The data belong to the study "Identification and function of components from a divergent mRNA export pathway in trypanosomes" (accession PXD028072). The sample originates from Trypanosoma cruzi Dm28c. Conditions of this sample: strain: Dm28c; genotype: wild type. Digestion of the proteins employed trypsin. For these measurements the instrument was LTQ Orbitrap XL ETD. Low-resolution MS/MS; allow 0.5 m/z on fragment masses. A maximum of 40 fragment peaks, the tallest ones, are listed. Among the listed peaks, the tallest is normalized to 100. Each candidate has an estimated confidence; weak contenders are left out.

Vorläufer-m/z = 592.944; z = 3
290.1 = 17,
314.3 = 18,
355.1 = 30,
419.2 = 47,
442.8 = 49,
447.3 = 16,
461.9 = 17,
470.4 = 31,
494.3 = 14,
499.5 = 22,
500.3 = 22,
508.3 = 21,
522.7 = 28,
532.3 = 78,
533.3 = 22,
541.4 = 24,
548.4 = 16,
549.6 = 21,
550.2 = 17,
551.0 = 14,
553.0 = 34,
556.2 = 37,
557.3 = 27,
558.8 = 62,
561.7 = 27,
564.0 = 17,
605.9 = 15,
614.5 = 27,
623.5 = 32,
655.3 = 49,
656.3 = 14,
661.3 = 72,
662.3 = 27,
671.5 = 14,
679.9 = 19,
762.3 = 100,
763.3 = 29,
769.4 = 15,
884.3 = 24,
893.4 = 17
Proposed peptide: LRGNDVNDMTEIEDR - firm, 99%
Modifications: none; Calculated mass: 1775.8108 Da; Share of listed intensity explained: 68%; From protein: Squalene monooxygenase (TCDM_04105, V5BRL1)
Peaks accounted for:
- 290.1: y2+
- 419.2: y3+
- 442.8: b8++
- 447.3: y7++
- 508.3: b9++
- 532.3: y4+
- 533.3: y4+ isotope
- 556.2: b5+
- 558.8: b10++
- 561.7: y9++
- 614.5: b11-H2O++
- 623.5: b11++
- 655.3: b6+
- 656.3: b6+ isotope
- 661.3: y5+
- 662.3: y5+ isotope
- 679.9: b12++
- 762.3: y6+
- 763.3: y6+ isotope
- 769.4: b7+
- 884.3: b8+
- 893.4: y7+